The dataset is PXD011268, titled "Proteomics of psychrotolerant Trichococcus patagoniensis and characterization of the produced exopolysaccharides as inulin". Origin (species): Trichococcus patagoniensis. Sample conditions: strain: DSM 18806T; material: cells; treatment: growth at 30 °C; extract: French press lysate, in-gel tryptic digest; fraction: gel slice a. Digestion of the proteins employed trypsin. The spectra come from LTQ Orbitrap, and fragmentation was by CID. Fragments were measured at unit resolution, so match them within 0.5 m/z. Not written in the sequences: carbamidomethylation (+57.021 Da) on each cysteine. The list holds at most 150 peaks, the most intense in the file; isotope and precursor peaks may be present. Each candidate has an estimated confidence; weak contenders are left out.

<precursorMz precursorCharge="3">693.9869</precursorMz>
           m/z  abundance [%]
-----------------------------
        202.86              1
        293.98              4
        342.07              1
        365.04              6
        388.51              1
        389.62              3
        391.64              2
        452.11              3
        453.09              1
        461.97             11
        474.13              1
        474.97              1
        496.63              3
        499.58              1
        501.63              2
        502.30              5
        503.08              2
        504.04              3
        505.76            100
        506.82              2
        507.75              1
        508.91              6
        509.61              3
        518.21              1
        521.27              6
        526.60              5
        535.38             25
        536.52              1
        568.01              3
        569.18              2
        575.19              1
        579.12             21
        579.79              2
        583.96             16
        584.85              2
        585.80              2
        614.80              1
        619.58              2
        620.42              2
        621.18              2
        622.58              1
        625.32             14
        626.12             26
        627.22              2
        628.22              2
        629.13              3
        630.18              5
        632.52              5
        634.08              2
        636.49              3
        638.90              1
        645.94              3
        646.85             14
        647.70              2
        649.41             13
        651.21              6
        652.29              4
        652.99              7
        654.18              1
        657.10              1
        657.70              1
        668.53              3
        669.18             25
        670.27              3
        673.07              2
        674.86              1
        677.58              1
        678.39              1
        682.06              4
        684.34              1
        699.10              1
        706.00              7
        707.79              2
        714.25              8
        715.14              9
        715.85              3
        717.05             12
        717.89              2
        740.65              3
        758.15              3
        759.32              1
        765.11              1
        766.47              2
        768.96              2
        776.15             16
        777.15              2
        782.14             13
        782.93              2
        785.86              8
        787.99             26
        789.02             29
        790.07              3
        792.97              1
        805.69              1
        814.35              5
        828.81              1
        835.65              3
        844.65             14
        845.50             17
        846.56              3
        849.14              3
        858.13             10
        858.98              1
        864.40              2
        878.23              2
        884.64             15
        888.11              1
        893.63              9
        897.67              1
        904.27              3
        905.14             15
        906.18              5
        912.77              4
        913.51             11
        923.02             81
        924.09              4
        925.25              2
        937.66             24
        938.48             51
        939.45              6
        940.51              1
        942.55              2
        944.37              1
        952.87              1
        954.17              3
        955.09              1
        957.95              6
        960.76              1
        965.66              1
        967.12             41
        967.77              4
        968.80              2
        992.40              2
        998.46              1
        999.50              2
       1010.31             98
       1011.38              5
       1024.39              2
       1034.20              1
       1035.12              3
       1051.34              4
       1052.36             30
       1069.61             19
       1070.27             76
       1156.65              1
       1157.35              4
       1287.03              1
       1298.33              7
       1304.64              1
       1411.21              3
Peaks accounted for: 293.98 (y2 +FK); 365.04 (y3 +A); 452.11 (y4 +S); 669.18 (y6 +CG); 782.14 (y7 +L); 913.51 (y8 +M); 1010.31 (y9 +P); 505.76 (y9²⁺); 1157.35 (y10 +F); 579.12 (y10²⁺); 717.05 (y12²⁺ +EF); 776.15 (b7); 923.02 (b8 +F); 1070.27 (b9 +F); 535.38 (b9²⁺); 583.96 (b10²⁺ +P); 1298.33 (b11 +M); 649.41 (b11²⁺); 858.13 (b15²⁺); 893.63 (b16²⁺ +A); 967.12 (b17²⁺ +F); 651.21 (y6-H2O); 629.13 (b6-H2O); 630.18 (b6-NH3); 905.14 (b8-H2O); 1052.36 (b9-H2O); 884.64 (b16-H2O²⁺); 453.09 (y4 13C); 670.27 (y6 13C); 777.15 (b7 13C); 924.09 (b8 13C); 1011.38 (y9 13C)
Proposed peptide: TATCNVEFFPMLCGSAFK
Estimated probability: 0.99
Mods: only the fixed ones
Chemical formula: C92H138N22O27S3
Precursor error: +6.0 ppm
Intensity explained: 57%
Species: Trichococcus patagoniensis
Residues the ladder does not order: T1-V6, C13-G14